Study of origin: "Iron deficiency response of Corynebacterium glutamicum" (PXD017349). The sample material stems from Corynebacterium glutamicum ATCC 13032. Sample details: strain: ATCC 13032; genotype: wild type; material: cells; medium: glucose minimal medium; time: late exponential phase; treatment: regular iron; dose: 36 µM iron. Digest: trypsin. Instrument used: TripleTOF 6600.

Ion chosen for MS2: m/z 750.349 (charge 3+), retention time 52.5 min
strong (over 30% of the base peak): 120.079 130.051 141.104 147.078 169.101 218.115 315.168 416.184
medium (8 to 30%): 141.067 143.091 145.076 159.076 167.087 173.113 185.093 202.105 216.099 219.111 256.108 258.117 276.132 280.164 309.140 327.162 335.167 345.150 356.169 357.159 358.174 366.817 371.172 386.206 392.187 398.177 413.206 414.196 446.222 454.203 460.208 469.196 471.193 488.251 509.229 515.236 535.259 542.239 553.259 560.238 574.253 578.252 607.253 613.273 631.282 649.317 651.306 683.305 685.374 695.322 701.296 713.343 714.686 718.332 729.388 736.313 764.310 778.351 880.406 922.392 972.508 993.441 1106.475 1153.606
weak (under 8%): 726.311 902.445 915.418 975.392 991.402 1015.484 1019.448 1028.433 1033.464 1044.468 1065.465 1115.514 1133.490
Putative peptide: SGAFGSAASADAASPSLDGTAAAPAQ (prob. 0.90)
Elemental formula: C93H145N27O38 | Theoretical neutral mass: 2248.0244 Da | Share of listed intensity explained: 32% | Protein: Copper transporter (Cgl1416, Q8NQL8) | Protein's organism: Corynebacterium glutamicum | Order not shown by the fragments: S1-A3, F4-A7, A8-S9, A10-D11, A13-A22
Annotated peaks:
120.079 immonium F
130.051 y1-NH3
147.078 y1
216.099 b3
218.115 y2
315.168 y3
345.150 b4-H2O
386.206 y4
413.206 int(PSLD)
560.238 b7-H2O
578.252 b7
631.282 b8-H2O
718.332 b9-H2O
736.313 b9
922.392 b11
993.441 b12
1133.490 b14-H2O